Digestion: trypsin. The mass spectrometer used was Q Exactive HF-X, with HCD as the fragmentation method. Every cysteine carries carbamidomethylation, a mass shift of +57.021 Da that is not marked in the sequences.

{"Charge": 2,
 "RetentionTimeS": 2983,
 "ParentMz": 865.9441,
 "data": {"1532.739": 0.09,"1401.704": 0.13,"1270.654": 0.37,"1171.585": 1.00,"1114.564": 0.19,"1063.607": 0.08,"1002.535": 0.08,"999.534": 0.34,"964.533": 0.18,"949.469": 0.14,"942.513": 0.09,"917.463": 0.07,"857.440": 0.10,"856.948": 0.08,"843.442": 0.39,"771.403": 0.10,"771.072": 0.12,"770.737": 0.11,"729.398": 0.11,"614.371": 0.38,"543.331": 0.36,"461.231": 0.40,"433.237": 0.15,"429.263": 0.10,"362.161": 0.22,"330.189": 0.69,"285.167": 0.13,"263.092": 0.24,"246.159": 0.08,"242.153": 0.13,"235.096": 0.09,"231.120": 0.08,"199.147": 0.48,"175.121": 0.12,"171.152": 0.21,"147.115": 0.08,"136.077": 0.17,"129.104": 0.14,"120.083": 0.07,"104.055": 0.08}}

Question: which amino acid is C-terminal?
That is arginine (R).

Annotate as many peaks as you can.
175.121 (y1+); 246.159 (y2+); 543.331 (y5+); 614.371 (y6+); 729.398 (y7+); 843.442 (y8+); 942.513 (y9+); 999.534 (y10+); 1114.564 (y11+); 1171.585 (y12+); 1270.654 (y13+); 1401.704 (y14+); 1532.739 (y15+); 199.147 (b2+); 330.189 (b3+); 461.231 (b4+); 171.152 (a2+); 433.237 (a4+); 231.120 (int. VM); 235.096 (int. MM-CO); 263.092 (int. MM); 362.161 (int. VMM); 104.055 (Imm-M)

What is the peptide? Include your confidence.
VVMMVGDGVNDAPSLAR 0.99

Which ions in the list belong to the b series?
b2, b3 and b4.

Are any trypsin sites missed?
Zero missed sites.

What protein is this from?
P-type Cu(+) transporter (RAK27_17005, A0AAW9JU17, Carnobacterium maltaromaticum), residues 565 to 581.

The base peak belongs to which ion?
The signal at m/z 1171.585 corresponds to y12+, namely the last 12 residues (GDGVNDAPSLAR), charge 1+.